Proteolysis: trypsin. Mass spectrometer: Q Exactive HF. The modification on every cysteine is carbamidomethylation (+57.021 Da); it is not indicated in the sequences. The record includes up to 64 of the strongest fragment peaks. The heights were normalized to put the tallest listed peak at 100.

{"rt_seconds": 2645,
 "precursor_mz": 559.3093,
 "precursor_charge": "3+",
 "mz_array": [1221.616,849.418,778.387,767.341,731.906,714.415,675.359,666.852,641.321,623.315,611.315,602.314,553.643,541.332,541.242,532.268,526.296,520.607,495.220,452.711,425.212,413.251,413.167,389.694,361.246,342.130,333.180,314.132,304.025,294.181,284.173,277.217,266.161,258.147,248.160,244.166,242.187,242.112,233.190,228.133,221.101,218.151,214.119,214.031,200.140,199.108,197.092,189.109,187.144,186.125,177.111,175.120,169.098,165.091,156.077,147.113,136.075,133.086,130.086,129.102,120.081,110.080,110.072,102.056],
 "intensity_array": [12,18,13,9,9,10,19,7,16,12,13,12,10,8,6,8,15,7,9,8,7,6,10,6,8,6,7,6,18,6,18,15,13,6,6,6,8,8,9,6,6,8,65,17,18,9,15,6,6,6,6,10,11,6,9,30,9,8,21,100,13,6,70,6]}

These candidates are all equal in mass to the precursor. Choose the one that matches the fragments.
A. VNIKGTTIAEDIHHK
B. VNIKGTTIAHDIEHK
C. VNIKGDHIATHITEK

Option B.

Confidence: 0.99
Interpreted peaks: {"immonium E": 102.056, "immonium H": 110.072, "y1-H2O": 129.102, "y1-NH3": 130.086, "y1": 147.113, "a2": 186.125, "b2-NH3": 197.092, "int. NI-CO": 200.140, "b2": 214.119, "int. NI": 228.133, "int. IK": 242.187, "y2-H2O": 266.161, "y2": 284.173, "y6++": 389.694, "int. NIKG": 413.251, "y7++": 425.212, "int. HDIE": 495.220, "y4": 526.296, "p-NH3+++": 553.643, "y11-H2O++": 602.314, "y11++": 611.315, "y5-H2O": 623.315, "y5": 641.321, "y12-NH3++": 666.852, "y12++": 675.359, "b7": 714.415, "y13++": 731.906, "y6": 778.387, "y7": 849.418, "y11": 1221.616}